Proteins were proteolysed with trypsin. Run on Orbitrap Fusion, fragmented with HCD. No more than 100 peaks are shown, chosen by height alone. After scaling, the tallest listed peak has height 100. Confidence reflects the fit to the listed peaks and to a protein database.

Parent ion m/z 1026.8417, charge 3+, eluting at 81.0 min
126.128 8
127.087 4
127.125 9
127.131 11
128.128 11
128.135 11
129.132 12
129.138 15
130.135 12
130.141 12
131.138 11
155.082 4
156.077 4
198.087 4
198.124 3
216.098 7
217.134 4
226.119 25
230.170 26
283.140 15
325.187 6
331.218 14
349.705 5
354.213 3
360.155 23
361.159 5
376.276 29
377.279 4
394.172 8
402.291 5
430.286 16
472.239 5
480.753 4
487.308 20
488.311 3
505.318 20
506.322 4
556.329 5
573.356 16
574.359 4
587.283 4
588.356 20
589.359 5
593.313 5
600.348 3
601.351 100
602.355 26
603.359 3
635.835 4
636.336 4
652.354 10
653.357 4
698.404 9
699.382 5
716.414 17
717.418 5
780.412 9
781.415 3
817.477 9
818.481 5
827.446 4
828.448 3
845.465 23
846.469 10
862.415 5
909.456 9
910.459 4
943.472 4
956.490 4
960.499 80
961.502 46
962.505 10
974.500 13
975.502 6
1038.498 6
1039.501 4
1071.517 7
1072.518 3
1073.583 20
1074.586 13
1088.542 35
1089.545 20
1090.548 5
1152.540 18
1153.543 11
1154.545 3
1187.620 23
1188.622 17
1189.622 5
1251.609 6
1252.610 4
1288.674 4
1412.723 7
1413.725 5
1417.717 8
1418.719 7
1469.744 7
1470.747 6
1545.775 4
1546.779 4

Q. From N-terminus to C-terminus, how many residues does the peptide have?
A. The peptide has 23 residues.

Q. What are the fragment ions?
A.
126.128  reporter ion
127.087  internal GP-CO
127.125  reporter ion
127.131  reporter ion
128.128  reporter ion
128.135  reporter ion
129.132  reporter ion
129.138  reporter ion
130.135  reporter ion
130.141  reporter ion
131.138  reporter ion
155.082  internal GP
198.087  internal NT-H2O
198.124  internal PQ-CO
216.098  internal NT
226.119  internal PQ
230.170  whole tag
283.140  internal QGP
325.187  internal PQV
331.218  b1
360.155  internal PFD
361.159  internal PFD isotope
376.276  y1
377.279  y1 isotope
402.291  a2
430.286  b2
487.308  b3
488.311  b3 isotope
505.318  y2
506.322  y2 isotope
573.356  a4
574.359  a4 isotope
587.283  internal PFDLN
588.356  y3-CH4SO
589.359  y3-CH4SO isotope
601.351  b4
602.355  b4 isotope
603.359  b4 2nd isotope
652.354  y3
653.357  y3 isotope
698.404  b5
716.414  y4-CH4SO
717.418  y4-CH4SO isotope
780.412  y4
781.415  y4 isotope
817.477  a6
818.481  a6 isotope
845.465  b6
846.469  b6 isotope
909.456  y5
910.459  y5 isotope
943.472  b7-NH3
960.499  b7
961.502  b7 isotope
962.505  b7 2nd isotope
974.500  y6-CH4SO
975.502  y6-CH4SO isotope
1038.498  y6
1039.501  y6 isotope
1073.583  b8
1074.586  b8 isotope
1088.542  y7-CH4SO
1089.545  y7-CH4SO isotope
1090.548  y7-CH4SO 2nd isotope
1152.540  y7
1153.543  y7 isotope
1154.545  y7 2nd isotope
1187.620  b9
1188.622  b9 isotope
1189.622  b9 2nd isotope
1251.609  y8
1252.610  y8 isotope
1288.674  b10
1412.723  y10-CH4SO
1413.725  y10-CH4SO isotope
1417.717  b11
1418.719  b11 isotope
1469.744  y11-CH4SO
1470.747  y11-CH4SO isotope
1545.775  b12
1546.779  b12 isotope

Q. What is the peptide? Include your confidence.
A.
1) [TMT6plex]-TVGNPFDLNTEQGPQVNEEQM[Oxidation]EK[TMT6plex] (99%)

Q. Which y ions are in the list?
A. y1, y2, y3, y4, y5, y6, y7 and y8.

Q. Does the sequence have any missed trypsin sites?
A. Missed cleavages: none.